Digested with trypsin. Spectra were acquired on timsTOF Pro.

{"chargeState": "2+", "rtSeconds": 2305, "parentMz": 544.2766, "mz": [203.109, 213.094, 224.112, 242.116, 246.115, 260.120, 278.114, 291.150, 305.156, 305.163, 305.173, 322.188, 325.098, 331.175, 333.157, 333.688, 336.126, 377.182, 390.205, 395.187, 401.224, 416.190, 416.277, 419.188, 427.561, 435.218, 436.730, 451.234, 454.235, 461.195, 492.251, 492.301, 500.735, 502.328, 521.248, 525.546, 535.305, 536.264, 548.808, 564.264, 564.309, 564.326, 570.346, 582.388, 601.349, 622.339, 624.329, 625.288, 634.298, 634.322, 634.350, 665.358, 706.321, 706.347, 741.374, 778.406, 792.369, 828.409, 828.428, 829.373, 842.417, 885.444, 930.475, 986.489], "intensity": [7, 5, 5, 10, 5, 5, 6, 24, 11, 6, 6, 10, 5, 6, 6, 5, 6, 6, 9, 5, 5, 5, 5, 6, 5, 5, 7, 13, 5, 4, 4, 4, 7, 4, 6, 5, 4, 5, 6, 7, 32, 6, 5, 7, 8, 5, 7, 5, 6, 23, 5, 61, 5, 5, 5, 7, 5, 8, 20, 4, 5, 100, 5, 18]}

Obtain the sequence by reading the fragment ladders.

The precursor m/z of 544.2766 at charge 2+ translates to a neutral mass of 1086.539 Da.

y series, read from the C-terminus, beginning at water plus a proton (19.018):
y2 322.188: +303.170 = a gap that may be F + R (this step gives no order)
y3 451.234: +129.046 = E
y4 564.309: +113.075 = L/I
y5 665.358: +101.049 = T
y6 828.428: +163.070 = Y
y7 885.444: +57.016 = G
y8 986.489: +101.045 = T
Interval from the last y ion to the full peptide (MH+): 101.06 = T

From these steps alone: TTGYTLE[303.170 Da]. Each L may be isoleucine.

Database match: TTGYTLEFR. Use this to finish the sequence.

- FR: calculated 303.170, observed 303.170
Whole peptide: calculated 1086.535 Da, measured 1086.539.

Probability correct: 99%
Peak assignments: b3-H2O (242.116), b3 (260.120), y2-NH3 (305.163), y2 (322.188), y3 (451.234), y4 (564.309), y5 (665.358), y6 (828.428), y7 (885.444), y8 (986.489)